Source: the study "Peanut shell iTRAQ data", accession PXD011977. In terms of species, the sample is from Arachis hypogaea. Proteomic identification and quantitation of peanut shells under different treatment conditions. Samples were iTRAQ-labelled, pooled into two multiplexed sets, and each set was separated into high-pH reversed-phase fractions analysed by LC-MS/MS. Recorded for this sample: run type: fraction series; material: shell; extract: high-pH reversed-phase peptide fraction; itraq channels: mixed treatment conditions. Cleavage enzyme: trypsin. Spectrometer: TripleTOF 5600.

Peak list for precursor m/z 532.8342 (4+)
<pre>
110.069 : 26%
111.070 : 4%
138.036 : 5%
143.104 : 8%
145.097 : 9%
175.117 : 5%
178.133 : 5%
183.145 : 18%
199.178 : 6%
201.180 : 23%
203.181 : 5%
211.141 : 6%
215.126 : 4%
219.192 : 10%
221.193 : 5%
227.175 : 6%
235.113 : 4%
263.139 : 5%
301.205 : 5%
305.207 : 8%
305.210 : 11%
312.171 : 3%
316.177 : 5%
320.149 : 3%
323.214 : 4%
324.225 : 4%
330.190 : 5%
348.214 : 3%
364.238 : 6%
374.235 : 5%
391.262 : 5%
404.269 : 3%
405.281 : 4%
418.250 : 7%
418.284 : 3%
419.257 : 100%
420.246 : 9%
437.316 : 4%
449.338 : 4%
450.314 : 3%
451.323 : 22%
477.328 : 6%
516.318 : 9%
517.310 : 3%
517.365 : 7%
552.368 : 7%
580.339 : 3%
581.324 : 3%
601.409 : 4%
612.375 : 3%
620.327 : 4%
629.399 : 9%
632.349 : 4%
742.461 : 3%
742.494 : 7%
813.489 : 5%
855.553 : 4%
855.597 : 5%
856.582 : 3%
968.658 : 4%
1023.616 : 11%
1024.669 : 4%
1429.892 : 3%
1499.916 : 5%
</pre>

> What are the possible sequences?
[+304.2054]-NPILLLHPLGGFTK[+304.2054] [99%]

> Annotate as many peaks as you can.
  110.069 H immonium
  111.070 H immonium+i
  227.175 IL internal
  364.238 LLH internal
  391.262 a1
  419.257 b1
  437.316 PILL internal
  451.323 y1
  516.318 b2
  552.368 y2
  601.409 a3
  612.375 b3-NH3
  629.399 b3
  742.494 b4
  813.489 y5
  855.553 b5
  968.658 b6
  1023.616 y7
  1429.892 b11
  1499.916 y11

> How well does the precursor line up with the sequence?
Since the calculated m/z is 532.8330, the error works out to +2.2 ppm.

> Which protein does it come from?
sulfate adenylyltransferase (Ahy_A04g017428, A0A445DB21), residues 292 to 305 (other genes whose proteins hold it: 1).